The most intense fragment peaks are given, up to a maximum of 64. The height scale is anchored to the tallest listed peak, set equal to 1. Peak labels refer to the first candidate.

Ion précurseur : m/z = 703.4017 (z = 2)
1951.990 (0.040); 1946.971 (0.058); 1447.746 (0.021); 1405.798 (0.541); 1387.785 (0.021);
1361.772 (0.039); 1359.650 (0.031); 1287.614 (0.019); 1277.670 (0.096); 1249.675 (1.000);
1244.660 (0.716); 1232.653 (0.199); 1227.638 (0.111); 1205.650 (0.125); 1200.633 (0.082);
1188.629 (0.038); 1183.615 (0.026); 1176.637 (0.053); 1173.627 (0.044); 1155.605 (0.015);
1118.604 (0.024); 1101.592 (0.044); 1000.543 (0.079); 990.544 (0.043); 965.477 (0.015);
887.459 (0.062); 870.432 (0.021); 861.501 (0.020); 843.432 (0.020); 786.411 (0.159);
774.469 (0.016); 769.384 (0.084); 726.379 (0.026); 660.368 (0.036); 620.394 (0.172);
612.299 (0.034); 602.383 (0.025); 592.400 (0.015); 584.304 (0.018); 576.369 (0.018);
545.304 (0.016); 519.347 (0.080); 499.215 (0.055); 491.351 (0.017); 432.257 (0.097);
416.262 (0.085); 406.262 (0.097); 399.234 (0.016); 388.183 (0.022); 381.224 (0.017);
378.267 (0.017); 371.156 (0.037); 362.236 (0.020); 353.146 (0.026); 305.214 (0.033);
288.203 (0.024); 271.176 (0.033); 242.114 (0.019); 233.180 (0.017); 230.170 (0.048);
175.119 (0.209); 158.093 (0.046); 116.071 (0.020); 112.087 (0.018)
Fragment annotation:
* 175.12 = y1 +R
* 288.20 = y2 +I
* 416.26 = y3 +Q
* 545.30 = y4 +E
* 786.41 = y7 +PGS
* 887.46 = y8 +T
* 1000.54 = y9 +I
* 406.26 = b1 +(+304.21)-T
* 519.35 = b2 +I
* 620.39 = b3 +T
* 774.47 = b5 +PG
* 861.50 = b6 +S
* 990.54 = b7 +E
* 1118.60 = b8 +Q
* 158.09 = y1-NH3
* 271.18 = y2-NH3
* 399.23 = y3-NH3
* 769.38 = y7-NH3
* 870.43 = y8-NH3
* 602.38 = b3-H2O
* 378.27 = a1
* 491.35 = a2
* 592.40 = a3
* 1405.80 = p
* 242.11 = PGS internal
* 371.16 = PGSE internal
* 499.22 = PGSEQ internal
* 612.30 = PGSEQI internal
* 112.09 = Imm-R-NH3
* 305.21 = whole tag
Putative peptide: (+304.21)-TITPGSEQIR
Estimated confidence: 99%
PTMs: a TMTpro tag on the N-terminus
Mass error: -0.6 ppm
Share of listed intensity explained: 40%
Bond coverage: 8 of 9
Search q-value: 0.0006
From protein: Aconitate hydratase, mitochondrial (ACO2, Q99798)
Position in protein: 415-424
Organism: Homo sapiens
Specificity: one end was not made by the enzyme

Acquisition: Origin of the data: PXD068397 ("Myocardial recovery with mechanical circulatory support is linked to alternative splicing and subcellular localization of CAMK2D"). Sampled organism(s): Homo sapiens. Digestion was done with trypsin. Instrument: Q Exactive HF-X. The software merged each recognised isotope cluster into one peak at charge 1.